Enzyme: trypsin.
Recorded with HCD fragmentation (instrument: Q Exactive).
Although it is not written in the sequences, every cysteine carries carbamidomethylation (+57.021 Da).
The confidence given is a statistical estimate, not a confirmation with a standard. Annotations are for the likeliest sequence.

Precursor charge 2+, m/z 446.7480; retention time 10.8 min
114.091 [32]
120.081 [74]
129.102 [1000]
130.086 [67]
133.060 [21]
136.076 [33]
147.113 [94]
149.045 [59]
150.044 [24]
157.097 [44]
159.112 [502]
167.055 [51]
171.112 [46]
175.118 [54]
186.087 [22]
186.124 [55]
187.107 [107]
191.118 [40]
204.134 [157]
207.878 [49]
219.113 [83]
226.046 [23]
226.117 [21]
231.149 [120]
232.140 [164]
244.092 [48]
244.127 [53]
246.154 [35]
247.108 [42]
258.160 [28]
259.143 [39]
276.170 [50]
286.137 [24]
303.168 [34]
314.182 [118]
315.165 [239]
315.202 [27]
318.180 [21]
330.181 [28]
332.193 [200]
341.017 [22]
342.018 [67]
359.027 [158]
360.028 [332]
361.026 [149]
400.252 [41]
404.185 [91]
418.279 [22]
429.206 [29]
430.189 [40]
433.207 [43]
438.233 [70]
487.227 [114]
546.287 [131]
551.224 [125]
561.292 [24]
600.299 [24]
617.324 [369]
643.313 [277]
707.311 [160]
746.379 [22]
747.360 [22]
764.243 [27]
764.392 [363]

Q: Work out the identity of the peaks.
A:
147.11 y1
204.13 y2
332.19 y3
546.29 y5
617.32 y6
764.39 y7
276.17 b2
746.38 b7
129.10 y1-H2O
130.09 y1-NH3
186.12 y2-H2O
187.11 y2-NH3
314.18 y3-H2O
315.17 y3-NH3
429.21 y4-H2O
430.19 y4-NH3
600.30 y6-NH3
747.36 y7-NH3
258.16 b2-H2O
259.14 b2-NH3
330.18 b3-NH3
438.23 precursor-NH3^2
286.14 int(AVD)
318.18 int(FAV)
433.21 int(FAVD)
120.08 immonium F

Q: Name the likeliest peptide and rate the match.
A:
- KFAVDQGK (prob. 99%)

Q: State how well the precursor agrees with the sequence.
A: The calculated m/z is 446.7480, so the error is 0.0 ppm.

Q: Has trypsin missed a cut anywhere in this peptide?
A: Uncut after K1; total 1.